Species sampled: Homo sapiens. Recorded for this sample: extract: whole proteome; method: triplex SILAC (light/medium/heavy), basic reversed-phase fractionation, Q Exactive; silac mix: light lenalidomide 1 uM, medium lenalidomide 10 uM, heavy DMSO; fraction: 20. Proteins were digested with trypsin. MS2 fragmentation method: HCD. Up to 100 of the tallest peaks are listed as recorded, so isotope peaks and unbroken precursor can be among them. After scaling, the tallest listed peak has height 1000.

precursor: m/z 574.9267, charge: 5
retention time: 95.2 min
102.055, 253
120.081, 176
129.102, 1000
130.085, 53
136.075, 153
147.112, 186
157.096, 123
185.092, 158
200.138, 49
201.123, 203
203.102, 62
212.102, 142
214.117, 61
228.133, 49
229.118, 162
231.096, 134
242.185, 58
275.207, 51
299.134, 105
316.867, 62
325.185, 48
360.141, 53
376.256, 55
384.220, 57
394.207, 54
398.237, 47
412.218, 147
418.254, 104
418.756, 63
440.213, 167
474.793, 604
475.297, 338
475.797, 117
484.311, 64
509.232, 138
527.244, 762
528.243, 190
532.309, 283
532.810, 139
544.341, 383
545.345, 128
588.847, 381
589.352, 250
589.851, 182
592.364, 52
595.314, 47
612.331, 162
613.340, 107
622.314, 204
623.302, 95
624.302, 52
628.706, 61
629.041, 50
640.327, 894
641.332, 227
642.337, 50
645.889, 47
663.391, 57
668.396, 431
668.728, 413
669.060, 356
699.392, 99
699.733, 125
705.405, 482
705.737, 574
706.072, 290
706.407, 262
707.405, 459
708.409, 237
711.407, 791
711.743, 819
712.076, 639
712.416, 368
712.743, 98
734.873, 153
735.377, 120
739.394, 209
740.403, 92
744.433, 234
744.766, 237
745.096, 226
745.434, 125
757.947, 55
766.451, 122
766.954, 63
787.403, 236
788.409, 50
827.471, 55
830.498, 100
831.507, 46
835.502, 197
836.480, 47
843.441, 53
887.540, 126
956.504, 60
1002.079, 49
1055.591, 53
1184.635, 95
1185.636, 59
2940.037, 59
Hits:
  SPNLDLVETEIKELILDIKYPATKK - 99%
PTMs: none | Molecular formula: C131H220N30O41 | Calculated monoisotopic mass: 2869.6052 Da | Mass error: -2.8 ppm | Share of listed intensity explained: 82% | Precursor neutral mass: 2869.597 Da | Stretches of unproven order: S1-P2, T9-I11, P21-A22
Annotated peaks:
m/z 147.112: y1
m/z 275.207: y2
m/z 376.256: y3
m/z 544.341: y5
m/z 707.405: y6
m/z 835.502: y7
m/z 418.254: y7(2+)
m/z 474.793: y8(2+)
m/z 316.867: y8(3+)
m/z 532.309: y9(2+)
m/z 588.847: y10(2+)
m/z 766.451: y13(2+)
m/z 830.498: y14(2+)
m/z 1002.079: y17(2+)
m/z 668.396: y17(3+)
m/z 711.407: y18(3+)
m/z 744.433: y19(3+)
m/z 185.092: b2
m/z 299.134: b3
m/z 412.218: b4
m/z 527.244: b5
m/z 640.327: b6
m/z 739.394: b7
m/z 734.873: b13(2+)
m/z 129.102: y1-18
m/z 130.085: y1-17
m/z 757.947: y13-17(2+)
m/z 394.207: b4-18
m/z 509.232: b5-18
m/z 622.314: b6-18
m/z 623.302: b6-17
m/z 157.096: a2
m/z 384.220: a4
m/z 612.331: a6
m/z 200.138: int. NL-28
m/z 201.123: int. LD-28
m/z 203.102: int. ET-28
m/z 212.102: int. PN
m/z 228.133: int. NL
m/z 229.118: int. LD
m/z 231.096: int. ET
m/z 242.185: int. IK
m/z 325.185: int. PNL
m/z 360.141: int. ETE
m/z 398.237: int. PATK
m/z 440.213: int. PNLD
m/z 484.311: int. IKEL
m/z 102.055: E immonium
m/z 136.075: Y immonium
m/z 418.756: y7(2+)+i
m/z 475.297: y8(2+)+i
m/z 475.797: y8(2+)+2i
m/z 528.243: b5+i
m/z 532.810: y9(2+)+i
m/z 545.345: y5+i
m/z 589.352: y10(2+)+i
m/z 589.851: y10(2+)+2i
m/z 613.340: a6+i
m/z 624.302: b6-17+i
m/z 641.332: b6+i
m/z 642.337: b6+2i
m/z 668.728: y17(3+)+i
m/z 669.060: y17(3+)+2i
m/z 708.409: y6+i
m/z 711.743: y18(3+)+i
m/z 712.076: y18(3+)+2i
m/z 712.416: y18(3+)+3i
m/z 735.377: b13(2+)+i
m/z 740.403: b7+i
m/z 744.766: y19(3+)+i
m/z 745.096: y19(3+)+2i
m/z 745.434: y19(3+)+3i
m/z 766.954: y13(2+)+i